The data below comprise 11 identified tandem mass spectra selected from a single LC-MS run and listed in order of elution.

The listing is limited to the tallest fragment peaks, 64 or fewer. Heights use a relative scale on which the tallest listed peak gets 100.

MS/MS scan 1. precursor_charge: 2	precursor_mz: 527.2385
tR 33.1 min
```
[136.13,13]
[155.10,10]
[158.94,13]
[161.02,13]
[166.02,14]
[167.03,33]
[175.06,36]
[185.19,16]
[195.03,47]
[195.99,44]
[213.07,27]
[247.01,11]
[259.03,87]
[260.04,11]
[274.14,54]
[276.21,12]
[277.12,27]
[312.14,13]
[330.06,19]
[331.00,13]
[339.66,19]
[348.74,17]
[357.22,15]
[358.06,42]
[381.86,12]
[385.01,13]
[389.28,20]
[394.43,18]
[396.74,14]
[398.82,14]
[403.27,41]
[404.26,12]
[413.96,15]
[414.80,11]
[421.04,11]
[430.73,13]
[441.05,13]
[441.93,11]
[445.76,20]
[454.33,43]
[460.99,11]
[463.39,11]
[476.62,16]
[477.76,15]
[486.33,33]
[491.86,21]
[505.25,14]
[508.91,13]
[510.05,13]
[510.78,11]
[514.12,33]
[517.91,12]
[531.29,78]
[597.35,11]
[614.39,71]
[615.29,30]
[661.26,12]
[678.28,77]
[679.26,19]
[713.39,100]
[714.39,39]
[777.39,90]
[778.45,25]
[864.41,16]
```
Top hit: EM[Oxidation]VM[Oxidation]QEVR, probability 99%
Modified residues: oxidation on M2 and oxidation on M4 | Precursor error: -0.6 ppm | Share of listed intensity explained: 39% | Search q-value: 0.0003 | From protein: Clp R domain-containing protein (LOC101254583, A0A3Q7FQU3) | Order taken from the database: E1-M2
Ions assigned: y6+ (777.39), b2-H2O+ (259.03), y4+ (531.29), y5+ (678.28), y2+ (274.14), b3-H2O+ (358.06), y3+ (403.27), y1+ (175.06), b2+ (277.12), y6+ isotope (778.45), y6++ (389.28), y5++ (339.66), y5+ isotope (679.26), b4-H2O+ (505.25), y5-NH3+ (661.26), y3+ isotope (404.26)

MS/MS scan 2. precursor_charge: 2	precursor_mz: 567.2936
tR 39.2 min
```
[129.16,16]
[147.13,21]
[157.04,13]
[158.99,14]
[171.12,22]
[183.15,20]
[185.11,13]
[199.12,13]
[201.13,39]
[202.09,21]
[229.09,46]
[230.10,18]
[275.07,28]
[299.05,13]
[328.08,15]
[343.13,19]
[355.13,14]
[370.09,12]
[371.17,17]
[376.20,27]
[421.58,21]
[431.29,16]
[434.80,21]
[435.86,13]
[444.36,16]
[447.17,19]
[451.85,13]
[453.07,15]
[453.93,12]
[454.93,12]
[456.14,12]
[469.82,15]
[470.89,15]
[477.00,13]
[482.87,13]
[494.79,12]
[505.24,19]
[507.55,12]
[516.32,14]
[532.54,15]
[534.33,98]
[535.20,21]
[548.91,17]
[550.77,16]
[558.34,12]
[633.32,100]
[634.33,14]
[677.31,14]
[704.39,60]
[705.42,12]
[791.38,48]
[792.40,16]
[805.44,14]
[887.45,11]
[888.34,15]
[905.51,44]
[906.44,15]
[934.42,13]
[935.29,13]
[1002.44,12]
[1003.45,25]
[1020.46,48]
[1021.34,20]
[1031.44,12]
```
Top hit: LDNSAVSATGAK, probability 99%
Modified residues: none | Precursor error: +0.2 ppm | Share of listed intensity explained: 55% | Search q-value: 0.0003 | From protein: Methyltransferase FkbM domain-containing protein (LOC101256947, A0A3Q7J339) | Order taken from the database: G10-A11
Ions assigned: y7+ (633.32), y6+ (534.33), y8+ (704.39), y9+ (791.38), y11+ (1020.46), b2+ (229.09), y10+ (905.51), a2+ (201.13), y3+ (275.07), y4+ (376.20), y11-NH3+ (1003.45), y6+ isotope (535.20), y1+ (147.13), y11+ isotope (1021.34), b3+ (343.13), y5+ (447.17), y9+ isotope (792.40), y10+ isotope (906.44), y7+ isotope (634.33), y8+ isotope (705.42), precursor-H2O++ (558.34), y11-H2O+ (1002.44), y10-H2O+ (887.45)

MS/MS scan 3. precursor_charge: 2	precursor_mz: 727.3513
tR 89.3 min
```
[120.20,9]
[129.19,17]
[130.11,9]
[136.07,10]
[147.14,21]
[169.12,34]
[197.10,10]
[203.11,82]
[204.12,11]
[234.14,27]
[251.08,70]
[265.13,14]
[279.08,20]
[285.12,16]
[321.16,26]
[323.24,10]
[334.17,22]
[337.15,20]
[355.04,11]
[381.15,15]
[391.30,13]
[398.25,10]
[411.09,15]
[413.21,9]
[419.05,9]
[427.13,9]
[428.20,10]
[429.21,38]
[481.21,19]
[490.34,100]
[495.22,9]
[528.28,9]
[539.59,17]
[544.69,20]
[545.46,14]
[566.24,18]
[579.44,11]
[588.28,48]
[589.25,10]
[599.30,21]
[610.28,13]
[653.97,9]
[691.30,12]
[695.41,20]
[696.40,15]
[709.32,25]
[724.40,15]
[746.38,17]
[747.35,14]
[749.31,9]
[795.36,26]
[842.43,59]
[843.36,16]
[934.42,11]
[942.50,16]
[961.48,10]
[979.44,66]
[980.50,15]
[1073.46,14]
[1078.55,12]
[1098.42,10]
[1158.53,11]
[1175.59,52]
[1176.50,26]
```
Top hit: FMPVHFENAFSK, probability 99%
Modified residues: none | Precursor error: +1.4 ppm | Share of listed intensity explained: 48% | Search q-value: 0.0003 | From protein: Caleosin (LOC101244941, A0A3Q7JD10) | Order taken from the database: N8-A9
Ions assigned: y8++ (490.34), a2+ (251.08), y8+ (979.44), y7+ (842.43), y10+ (1175.59), y10++ (588.28), y2+ (234.14), y10+ isotope (1176.50), y1+ (147.14), y6+ (695.41), b2+ (279.08), y5+ (566.24), y1-H2O+ (129.19), y7+ isotope (843.36), y3+ (381.15), y8+ isotope (980.50), b9+ (1073.46), y9+ (1078.55), y10-NH3+ (1158.53), y8-H2O+ (961.48), y11++ (653.97)

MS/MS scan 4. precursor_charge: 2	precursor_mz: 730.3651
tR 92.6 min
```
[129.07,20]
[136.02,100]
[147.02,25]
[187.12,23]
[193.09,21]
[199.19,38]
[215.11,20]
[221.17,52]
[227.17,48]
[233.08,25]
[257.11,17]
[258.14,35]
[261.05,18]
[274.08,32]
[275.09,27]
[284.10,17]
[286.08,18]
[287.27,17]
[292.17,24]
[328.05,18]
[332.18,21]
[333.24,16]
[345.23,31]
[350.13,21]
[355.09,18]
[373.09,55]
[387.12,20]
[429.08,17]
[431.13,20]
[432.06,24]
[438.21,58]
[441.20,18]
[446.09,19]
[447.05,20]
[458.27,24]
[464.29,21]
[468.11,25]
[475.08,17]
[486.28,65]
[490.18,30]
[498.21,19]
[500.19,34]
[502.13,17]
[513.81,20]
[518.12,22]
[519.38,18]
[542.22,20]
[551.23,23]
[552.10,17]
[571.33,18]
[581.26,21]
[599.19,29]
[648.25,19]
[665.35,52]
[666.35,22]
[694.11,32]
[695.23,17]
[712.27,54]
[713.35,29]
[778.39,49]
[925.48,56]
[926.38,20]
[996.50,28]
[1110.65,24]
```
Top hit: YGENAFLNIYQK, probability 99%
Modified residues: none | Precursor error: +0.9 ppm | Share of listed intensity explained: 35% | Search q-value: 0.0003 | From protein: Protein CASP (LOC101266645, A0A3Q7GXD6) | Order taken from the database: Y1-G2, Y10-Q11
Ions assigned: y3+ (438.21), y7+ (925.48), y5+ (665.35), b2+ (221.17), y6+ (778.39), y2-NH3+ (258.14), y8+ (996.50), y1+ (147.02), y9+ (1110.65), y4+ (551.23), b5-NH3+ (518.12), y5+ isotope (666.35), b3-H2O+ (332.18), a2+ (193.09), b3+ (350.13), b4+ (464.29), y7+ isotope (926.38), b4-NH3+ (447.05), y1-H2O+ (129.07), b4-H2O+ (446.09), y2-H2O+ (257.11)

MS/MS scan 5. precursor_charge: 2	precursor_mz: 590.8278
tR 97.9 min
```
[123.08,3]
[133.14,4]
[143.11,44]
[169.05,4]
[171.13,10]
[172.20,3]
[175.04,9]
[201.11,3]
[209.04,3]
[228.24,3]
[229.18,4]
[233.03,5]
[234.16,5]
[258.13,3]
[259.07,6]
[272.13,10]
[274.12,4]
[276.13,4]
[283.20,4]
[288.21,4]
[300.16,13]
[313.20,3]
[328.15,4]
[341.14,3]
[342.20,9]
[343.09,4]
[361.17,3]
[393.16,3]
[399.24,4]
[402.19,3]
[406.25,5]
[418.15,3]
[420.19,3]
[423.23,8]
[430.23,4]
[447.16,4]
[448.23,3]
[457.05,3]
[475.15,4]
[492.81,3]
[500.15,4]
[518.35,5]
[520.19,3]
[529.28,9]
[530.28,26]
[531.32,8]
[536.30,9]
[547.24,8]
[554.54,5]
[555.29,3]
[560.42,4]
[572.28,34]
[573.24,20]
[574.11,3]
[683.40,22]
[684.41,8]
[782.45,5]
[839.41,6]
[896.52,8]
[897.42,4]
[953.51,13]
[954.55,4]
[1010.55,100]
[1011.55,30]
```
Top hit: AVGGGGVFIFTR, probability 99%
Modified residues: none | Precursor error: +0.9 ppm | Share of listed intensity explained: 57% | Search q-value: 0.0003 | From protein: Plastid lipid-associated protein/fibrillin conserved domain-containing protein (LOC101264541, A0A3Q7HS54) | Order taken from the database: none
Ions assigned: y10+ (1010.55), a2+ (143.11), y10+ isotope (1011.55), y5+ (683.40), y9+ (953.51), b2+ (171.13), y4+ (536.30), b5+ (342.20), y1+ (175.04), y5+ isotope (684.41), y3+ (423.23), y8+ (896.52), y7+ (839.41), y2-NH3+ (259.07), y6+ (782.45), y4-H2O+ (518.35), y3-NH3+ (406.25), y8+ isotope (897.42), y2+ (276.13), b6+ (399.24), y9+ isotope (954.55), y2-H2O+ (258.13), y11++ (555.29), b3+ (228.24)

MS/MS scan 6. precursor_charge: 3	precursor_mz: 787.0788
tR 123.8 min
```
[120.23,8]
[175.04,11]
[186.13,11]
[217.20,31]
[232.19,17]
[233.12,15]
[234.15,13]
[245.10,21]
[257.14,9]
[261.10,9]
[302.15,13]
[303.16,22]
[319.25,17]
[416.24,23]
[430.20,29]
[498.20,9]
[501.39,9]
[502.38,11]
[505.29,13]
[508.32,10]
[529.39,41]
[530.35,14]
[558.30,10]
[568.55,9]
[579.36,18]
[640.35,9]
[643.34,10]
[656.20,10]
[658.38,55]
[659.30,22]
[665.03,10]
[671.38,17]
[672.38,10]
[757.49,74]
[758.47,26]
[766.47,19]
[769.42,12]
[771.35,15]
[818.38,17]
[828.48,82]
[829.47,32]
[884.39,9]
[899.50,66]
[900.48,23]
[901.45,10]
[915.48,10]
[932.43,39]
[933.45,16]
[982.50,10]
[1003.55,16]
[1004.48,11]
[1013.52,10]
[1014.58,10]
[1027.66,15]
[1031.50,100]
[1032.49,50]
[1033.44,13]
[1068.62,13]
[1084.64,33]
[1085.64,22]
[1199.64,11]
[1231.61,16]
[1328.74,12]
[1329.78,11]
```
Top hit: FLDSAHFNVPFGQAAVELLAGR, probability 99%
Modified residues: none | Precursor error: +1.1 ppm | Share of listed intensity explained: 71% | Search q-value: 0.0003 | From protein: DUF642 domain-containing protein (LOC101251618, A0A3Q7F2V6) | Order taken from the database: F1-L2, D3-H6
Ions assigned: b9+ (1031.50), y8+ (828.48), y7+ (757.49), y9+ (899.50), y6+ (658.38), b9+ isotope (1032.49), y5+ (529.39), b8+ (932.43), y11+ (1084.64), y8+ isotope (829.47), y7+ isotope (758.47), y9+ isotope (900.48), y4+ (416.24), y3+ (303.16), y11+ isotope (1085.64), y6+ isotope (659.30), b14++ (766.47), b7+ (818.38), b6+ (671.38), y2+ (232.19), y12+ (1231.61), a9+ (1003.55), b8+ isotope (933.45), y15++ (771.35), y10+ (1027.66), y5+ isotope (530.35), y13+ (1328.74), y13+ isotope (1329.78), y1+ (175.04), y13++ (665.03), a6+ (643.34), b9-H2O+ (1013.52), b2+ (261.10), y6-H2O+ (640.35)

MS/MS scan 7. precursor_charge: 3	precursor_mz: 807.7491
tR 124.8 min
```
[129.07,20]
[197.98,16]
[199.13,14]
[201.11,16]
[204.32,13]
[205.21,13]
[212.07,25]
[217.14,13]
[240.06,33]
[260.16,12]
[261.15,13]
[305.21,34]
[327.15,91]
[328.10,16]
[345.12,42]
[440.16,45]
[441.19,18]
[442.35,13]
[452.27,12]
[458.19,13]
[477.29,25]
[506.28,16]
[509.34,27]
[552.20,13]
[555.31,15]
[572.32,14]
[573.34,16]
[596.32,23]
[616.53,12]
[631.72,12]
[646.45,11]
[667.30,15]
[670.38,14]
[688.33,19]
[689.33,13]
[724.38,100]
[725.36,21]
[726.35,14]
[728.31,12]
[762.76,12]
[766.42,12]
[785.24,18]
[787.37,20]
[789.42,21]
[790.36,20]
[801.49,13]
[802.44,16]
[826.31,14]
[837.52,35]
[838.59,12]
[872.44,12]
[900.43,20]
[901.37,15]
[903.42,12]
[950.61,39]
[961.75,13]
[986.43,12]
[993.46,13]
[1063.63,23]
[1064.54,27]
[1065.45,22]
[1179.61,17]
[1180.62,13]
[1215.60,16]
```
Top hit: [Acetyl]-SQSLNPNPTYDVIILGASGFTGK, probability 99%
Modified residues: acetylation on the N-terminus | Precursor error: +1.3 ppm | Share of listed intensity explained: 46% | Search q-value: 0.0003 | From protein: Saccharopine dehydrogenase NADP binding domain-containing protein (LOC101268241, A0A3Q7F934) | Order taken from the database: S1-S3, P6-V12, T21-K23
Ions assigned: y8+ (724.38), b3-H2O+ (327.15), b4-H2O+ (440.16), b3+ (345.12), y10+ (950.61), y9+ (837.52), y3+ (305.21), b2-H2O+ (240.06), y5+ (509.34), y11+ (1063.63), y6+ (596.32), y8+ isotope (725.36), y1-H2O+ (129.07), y7+ (667.30), b5+ (572.32), b4+ (458.19), y4+ (452.27), y9+ isotope (838.59)

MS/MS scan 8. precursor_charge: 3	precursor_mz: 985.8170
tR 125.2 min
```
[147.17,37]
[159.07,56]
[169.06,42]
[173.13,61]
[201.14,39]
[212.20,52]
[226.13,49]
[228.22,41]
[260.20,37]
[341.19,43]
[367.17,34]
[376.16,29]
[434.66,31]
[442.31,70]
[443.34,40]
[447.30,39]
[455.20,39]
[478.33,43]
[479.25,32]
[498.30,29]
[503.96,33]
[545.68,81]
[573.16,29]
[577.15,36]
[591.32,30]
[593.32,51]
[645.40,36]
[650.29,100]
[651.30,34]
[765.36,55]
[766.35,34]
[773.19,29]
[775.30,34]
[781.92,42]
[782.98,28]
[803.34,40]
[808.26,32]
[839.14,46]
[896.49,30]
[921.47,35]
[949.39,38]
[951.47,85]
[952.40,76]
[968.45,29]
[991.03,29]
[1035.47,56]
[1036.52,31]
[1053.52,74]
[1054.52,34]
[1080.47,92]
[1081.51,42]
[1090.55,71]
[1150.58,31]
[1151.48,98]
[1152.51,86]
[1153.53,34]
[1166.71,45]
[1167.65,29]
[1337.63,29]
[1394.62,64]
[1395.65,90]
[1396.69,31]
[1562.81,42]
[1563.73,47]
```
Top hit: TVVM[Oxidation]ESYLGGLINPAGWAEWDGDFALK, probability 99%
Modified residues: oxidation on M4 | Precursor error: +4.4 ppm | Share of listed intensity explained: 52% | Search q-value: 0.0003 | Order taken from the database: T1-V2, V3-M4, E5-G10, P14-A15, F24-A25
Ions assigned: y6+ (650.29), y10+ (1151.48), y9+ (1080.47), y10+ isotope (1152.51), y8+ (951.47), b10+ (1053.52), y12+ (1394.62), a2+ (173.13), Imm-W (159.07), b10-H2O+ (1035.47), y7+ (765.36), y5+ (593.32), y14+ isotope (1563.73), y15++ (839.14), b11+ (1166.71), y4+ (478.33), y9+ isotope (1081.51), y14+ (1562.81), b2+ (201.14), b4+ (447.30), y1+ (147.17), y2+ (260.20), b8-H2O+ (921.47), y6+ isotope (651.30), y7+ isotope (766.35), b10+ isotope (1054.52), b10-H2O+ isotope (1036.52), b11+ isotope (1167.65), a9+ (968.45), y11+ (1337.63)

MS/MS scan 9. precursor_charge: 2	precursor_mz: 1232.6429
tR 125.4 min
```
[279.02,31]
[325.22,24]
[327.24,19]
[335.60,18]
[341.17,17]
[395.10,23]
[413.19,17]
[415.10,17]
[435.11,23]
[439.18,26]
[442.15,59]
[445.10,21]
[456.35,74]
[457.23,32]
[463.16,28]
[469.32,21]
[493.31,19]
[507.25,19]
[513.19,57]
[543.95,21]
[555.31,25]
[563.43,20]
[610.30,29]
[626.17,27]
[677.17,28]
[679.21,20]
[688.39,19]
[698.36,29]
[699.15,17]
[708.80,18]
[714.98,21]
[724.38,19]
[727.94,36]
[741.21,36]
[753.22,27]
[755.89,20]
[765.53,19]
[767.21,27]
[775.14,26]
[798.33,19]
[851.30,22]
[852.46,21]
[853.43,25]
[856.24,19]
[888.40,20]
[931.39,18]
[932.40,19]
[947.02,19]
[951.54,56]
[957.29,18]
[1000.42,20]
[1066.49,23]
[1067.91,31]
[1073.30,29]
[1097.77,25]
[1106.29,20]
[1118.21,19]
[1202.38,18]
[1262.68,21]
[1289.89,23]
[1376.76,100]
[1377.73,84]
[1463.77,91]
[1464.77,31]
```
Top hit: DYYALDFLSPNVDVSPIVPALR, probability 99%
Modified residues: none | Precursor error: +1.1 ppm | Share of listed intensity explained: 45% | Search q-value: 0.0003 | Order taken from the database: D1-Y2, P10-V12, P16-I17, P19-R22
Ions assigned: y13+ (1376.76), y14+ (1463.77), y13+ isotope (1377.73), y4+ (456.35), b3+ (442.15), b4+ (513.19), y9+ (951.54), b6+ (741.21), y14+ isotope (1464.77), b2+ (279.02), b5+ (626.17), y4-NH3+ (439.18), y5+ (555.31), y10+ (1066.49), y12-NH3+ (1262.68), y8+ (852.46), b7+ (888.40), y7+ (765.53), y3-H2O+ (341.17)

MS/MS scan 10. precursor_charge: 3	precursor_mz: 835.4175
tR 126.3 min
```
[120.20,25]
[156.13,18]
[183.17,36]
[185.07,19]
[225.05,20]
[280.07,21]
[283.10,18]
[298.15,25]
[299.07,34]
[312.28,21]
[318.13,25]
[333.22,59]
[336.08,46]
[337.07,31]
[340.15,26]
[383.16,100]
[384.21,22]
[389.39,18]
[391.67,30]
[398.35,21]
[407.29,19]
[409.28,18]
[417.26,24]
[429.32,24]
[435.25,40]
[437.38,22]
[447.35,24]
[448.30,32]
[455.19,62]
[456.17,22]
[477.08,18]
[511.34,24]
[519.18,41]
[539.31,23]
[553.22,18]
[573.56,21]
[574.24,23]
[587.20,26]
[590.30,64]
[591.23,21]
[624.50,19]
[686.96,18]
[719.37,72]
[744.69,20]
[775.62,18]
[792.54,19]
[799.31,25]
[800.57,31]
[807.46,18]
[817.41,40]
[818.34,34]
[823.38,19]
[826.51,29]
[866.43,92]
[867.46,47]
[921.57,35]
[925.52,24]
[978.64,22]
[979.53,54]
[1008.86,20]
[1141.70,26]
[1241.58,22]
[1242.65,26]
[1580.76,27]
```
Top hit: STFVIGYGVPLEDFLFEAADGTR, probability 99%
Modified residues: none | Precursor error: +1.4 ppm | Share of listed intensity explained: 39% | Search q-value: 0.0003 | From protein: Dolichyl-diphosphooligosaccharide--protein glycosyltransferase subunit 1 (LOC101250991, A0A3Q7HHX7) | Order taken from the database: S1-F3, I5-V9, L11-E12, D13-F14, G21-R23
Ions assigned: y8+ (866.43), y7+ (719.37), y6+ (590.30), y3+ (333.22), y9+ (979.53), y8+ isotope (867.46), b3+ (336.08), y5+ (519.18), b4+ (435.25), y4+ (448.30), y14+ (1580.76), Imm-F (120.20), b3-H2O+ (318.13), b4-H2O+ (417.26), b10++ (511.34), y11+ (1241.58), y6+ isotope (591.23), a4+ (407.29), b8-H2O+ (807.46)

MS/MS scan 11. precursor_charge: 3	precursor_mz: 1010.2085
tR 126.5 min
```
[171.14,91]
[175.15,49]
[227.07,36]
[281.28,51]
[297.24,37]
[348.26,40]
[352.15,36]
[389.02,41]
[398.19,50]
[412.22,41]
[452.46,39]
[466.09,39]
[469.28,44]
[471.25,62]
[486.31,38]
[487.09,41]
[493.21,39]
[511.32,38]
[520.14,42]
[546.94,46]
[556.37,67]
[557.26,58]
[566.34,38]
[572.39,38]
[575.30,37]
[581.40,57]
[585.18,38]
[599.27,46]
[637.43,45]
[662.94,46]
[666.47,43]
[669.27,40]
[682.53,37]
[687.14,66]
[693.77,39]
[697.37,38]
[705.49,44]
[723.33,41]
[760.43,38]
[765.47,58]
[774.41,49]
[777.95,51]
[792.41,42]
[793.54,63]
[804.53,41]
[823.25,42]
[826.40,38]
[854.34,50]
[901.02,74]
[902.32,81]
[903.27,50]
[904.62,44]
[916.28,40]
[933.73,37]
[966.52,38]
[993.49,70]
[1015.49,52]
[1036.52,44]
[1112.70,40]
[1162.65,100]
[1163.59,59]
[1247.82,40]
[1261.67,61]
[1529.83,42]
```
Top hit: VVFGNDNLVTAVLTGPGIVFIQSMPFHR, probability 90%
Modified residues: none | Precursor error: +1.1 ppm | Share of listed intensity explained: 25% | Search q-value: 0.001 | From protein: Uncharacterized protein (LOC101263043, A0A3Q7HKL2) | Order taken from the database: V1-V9, T10-T14, G15-I18, S23-M24, P25-H27
Ions assigned: y9+ (1162.65), a2+ (171.14), y7+ (902.32), y4+ (556.37), y14++ (793.54), y10+ (1261.67), y9+ isotope (1163.59), y8+ (1015.49), y7+ isotope (903.27), y1+ (175.15), y6+ (774.41), y19++ (1036.52)

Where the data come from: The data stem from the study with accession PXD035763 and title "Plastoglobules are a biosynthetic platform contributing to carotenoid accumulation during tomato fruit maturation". The sample is from Solanum lycopersicum. For digestion, trypsin was used. The spectra were recorded on Orbitrap Exploris 480. Expect fragment mass errors of up to 0.5 m/z.